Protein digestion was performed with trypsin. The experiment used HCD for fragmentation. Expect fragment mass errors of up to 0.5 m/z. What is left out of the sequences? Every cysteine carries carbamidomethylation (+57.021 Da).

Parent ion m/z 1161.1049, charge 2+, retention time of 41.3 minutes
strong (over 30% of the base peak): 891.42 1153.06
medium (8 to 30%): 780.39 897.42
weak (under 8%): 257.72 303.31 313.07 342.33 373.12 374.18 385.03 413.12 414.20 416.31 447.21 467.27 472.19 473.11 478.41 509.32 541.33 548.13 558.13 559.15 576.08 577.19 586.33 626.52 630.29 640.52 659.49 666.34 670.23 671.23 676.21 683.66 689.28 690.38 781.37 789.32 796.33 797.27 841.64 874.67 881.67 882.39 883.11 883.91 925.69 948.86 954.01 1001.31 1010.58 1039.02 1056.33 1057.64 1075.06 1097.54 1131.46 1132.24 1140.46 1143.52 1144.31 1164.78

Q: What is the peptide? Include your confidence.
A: AQLIDVREPNEFEGGHILGAR
ID confidence: 0.99

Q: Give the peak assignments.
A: 891.42: y16++ or y9-H2O, 1153.06: p-NH3++, 897.42: a8, 780.39: y8, 313.07: b3, 781.37: y8 13C, 303.31: y3, 796.33: b7

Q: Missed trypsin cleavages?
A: 1 found, after R7.

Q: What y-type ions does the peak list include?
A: y3 and y8.

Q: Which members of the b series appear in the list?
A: b3 and b7.

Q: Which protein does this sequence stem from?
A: Uncharacterized protein YqhL (yqhL, P54510), residues 43 to 63.